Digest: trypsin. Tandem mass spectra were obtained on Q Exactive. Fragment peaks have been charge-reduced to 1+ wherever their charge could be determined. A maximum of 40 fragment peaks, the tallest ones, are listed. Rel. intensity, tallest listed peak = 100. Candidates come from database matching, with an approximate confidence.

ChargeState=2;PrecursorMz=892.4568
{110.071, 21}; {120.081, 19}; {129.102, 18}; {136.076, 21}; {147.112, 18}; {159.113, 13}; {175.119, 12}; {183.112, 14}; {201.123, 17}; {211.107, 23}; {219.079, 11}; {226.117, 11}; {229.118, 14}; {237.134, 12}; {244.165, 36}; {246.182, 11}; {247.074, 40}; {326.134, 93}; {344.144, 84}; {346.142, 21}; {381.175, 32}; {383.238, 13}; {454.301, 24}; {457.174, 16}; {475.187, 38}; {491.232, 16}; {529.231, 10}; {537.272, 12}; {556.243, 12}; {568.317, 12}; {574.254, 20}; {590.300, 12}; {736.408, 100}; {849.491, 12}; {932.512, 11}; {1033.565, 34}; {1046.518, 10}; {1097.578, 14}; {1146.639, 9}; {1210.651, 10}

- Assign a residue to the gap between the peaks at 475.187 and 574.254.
  Gap: 99.067 | Match: valine (V) | Residue mass: 99.068

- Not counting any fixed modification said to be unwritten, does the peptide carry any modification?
  Yes. To report: oxidation on M8.

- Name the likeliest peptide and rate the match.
  EVDMVITM(ox)LPAGQHVK (99%)

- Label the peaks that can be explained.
  110.071 [imm H]; 129.102 [y1-H2O]; 147.112 [y1]; 201.123 [a2]; 211.107 [b2-H2O]; 219.079 [internal-DM-CO]; 226.117 [internal-PAG]; 229.118 [b2]; 237.134 [internal-HV]; 246.182 [y2]; 247.074 [internal-DM]; 326.134 [b3-H2O]; 344.144 [b3]; 346.142 [internal-VDM]; 383.238 [y3]; 457.174 [b4-H2O]; 475.187 [b4]; 491.232 [internal-PAGQH]; 556.243 [b5-H2O]; 568.317 [y5]; 574.254 [b5]; 590.300 [internal-PAGQHV]; 736.408 [y7]; 849.491 [y8]; 1097.578 [y10]; 1210.651 [y11]

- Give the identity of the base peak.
  m/z 736.408, ion y7, the last 7 residues (PAGQHVK), charge 1+.

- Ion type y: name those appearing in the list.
  y1, y2, y3, y5, y7, y8, y10 and y11.

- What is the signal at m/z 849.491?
  The m/z 849.491 peak is y8, meaning the last 8 residues (LPAGQHVK), charge 1+.